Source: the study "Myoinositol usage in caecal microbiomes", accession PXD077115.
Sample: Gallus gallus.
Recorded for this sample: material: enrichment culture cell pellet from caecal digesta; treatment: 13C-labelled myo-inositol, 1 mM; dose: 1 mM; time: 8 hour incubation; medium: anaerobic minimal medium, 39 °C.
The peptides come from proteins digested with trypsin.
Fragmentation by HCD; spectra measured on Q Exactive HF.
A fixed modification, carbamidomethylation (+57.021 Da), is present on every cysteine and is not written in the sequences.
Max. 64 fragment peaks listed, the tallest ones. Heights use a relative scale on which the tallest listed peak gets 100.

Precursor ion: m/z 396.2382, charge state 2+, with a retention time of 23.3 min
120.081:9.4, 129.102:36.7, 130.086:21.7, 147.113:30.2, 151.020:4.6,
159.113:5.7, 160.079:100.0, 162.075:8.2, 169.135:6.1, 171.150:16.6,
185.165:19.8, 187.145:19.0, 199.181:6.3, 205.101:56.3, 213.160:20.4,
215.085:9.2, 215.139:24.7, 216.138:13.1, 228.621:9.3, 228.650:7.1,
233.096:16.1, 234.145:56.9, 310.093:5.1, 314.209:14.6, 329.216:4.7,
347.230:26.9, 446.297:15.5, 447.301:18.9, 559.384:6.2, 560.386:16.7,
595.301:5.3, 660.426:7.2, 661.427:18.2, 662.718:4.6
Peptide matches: {"MTIVLSK": "very high, 99%"}
Modified residues: none; Calculated mass: 790.4623 Da; Share of listed intensity explained: 59%; Cleavages seen: 6 of 6; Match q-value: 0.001; Protein's organism: Gallus gallus; Order taken from the database: none
Annotation: {"129.10": "y1-H2O", "130.09": "y1-NH3", "147.11": "y1", "185.17": "internal-IV-CO", "205.10": "a2", "213.16": "internal-IV", "215.09": "b2-H2O", "215.14": "y4-NH3++", "216.14": "y2-H2O", "233.10": "b2", "234.15": "y2", "314.21": "internal-TIV", "329.22": "y3-H2O", "347.23": "y3", "446.30": "y4", "559.38": "y5", "660.43": "y6"}